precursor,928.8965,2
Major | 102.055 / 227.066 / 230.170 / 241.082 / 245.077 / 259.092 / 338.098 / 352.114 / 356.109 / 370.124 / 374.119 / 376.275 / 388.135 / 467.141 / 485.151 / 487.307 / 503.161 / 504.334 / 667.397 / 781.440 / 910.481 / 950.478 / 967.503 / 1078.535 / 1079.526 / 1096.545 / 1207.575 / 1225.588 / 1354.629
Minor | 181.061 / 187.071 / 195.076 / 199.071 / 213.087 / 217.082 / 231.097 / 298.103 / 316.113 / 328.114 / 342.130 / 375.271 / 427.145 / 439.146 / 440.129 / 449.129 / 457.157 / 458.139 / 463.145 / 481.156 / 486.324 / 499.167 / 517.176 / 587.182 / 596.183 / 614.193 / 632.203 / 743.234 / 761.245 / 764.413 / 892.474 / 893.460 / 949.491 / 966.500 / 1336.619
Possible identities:
1) EDEEEEEGENYQK(tmt) (99%)
Mods: a TMT 6/10/11-plex tag on K13
Molecular formula: C73[13C]4H114N17[15N]O35
Calculated monoisotopic mass: 1855.7799 Da
Precursor error: -0.8 ppm
Backbone bonds with an ion: 11 of 12
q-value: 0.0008
Taxon: Homo sapiens
Precursor neutral mass: 1855.778 Da
Residues the ladder does not order: E1-D2
Peak annotations:
* 102.055 = a1
* 187.071 = int(EG)
* 217.082 = a2
* 227.066 = b2-H2O
* 230.170 = whole tag
* 231.097 = int(EE-CO)
* 241.082 = int(EE-H2O)
* 245.077 = b2
* 259.092 = int(EE)
* 298.103 = int(EEG-H2O)
* 316.113 = int(EEG)
* 356.109 = b3-H2O
* 370.124 = int(EEE-H2O)
* 374.119 = b3
* 376.275 = y1
* 388.135 = int(EEE)
* 485.151 = b4-H2O
* 486.324 = y2-H2O
* 487.307 = y2-NH3
* 503.161 = b4
* 504.334 = y2
* 517.176 = int(EEEE)
* 614.193 = b5-H2O
* 632.203 = b5
* 667.397 = y3
* 743.234 = b6-H2O
* 761.245 = b6
* 764.413 = y4-NH3
* 781.440 = y4
* 892.474 = y5-H2O
* 893.460 = y5-NH3
* 910.481 = y5
* 949.491 = y6-H2O
* 950.478 = y6-NH3
* 967.503 = y6
* 1078.535 = y7-H2O
* 1079.526 = y7-NH3
* 1096.545 = y7
* 1207.575 = y8-H2O
* 1225.588 = y8
* 1336.619 = y9-H2O
* 1354.629 = y9

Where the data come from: This sample is of Homo sapiens origin. Recorded for this sample: material: pituitary tumour tissue; clinical group: non-functioning pituitary tumour; extract: TiO2 phosphopeptide enrichment; tmt channels: non-invasive/non-recurrent (126), invasive (127, 129), recurrent (130); fraction: bRPLC fraction 7. Protease: trypsin. The fragmentation method was HCD, and the measurements were made on LTQ Orbitrap.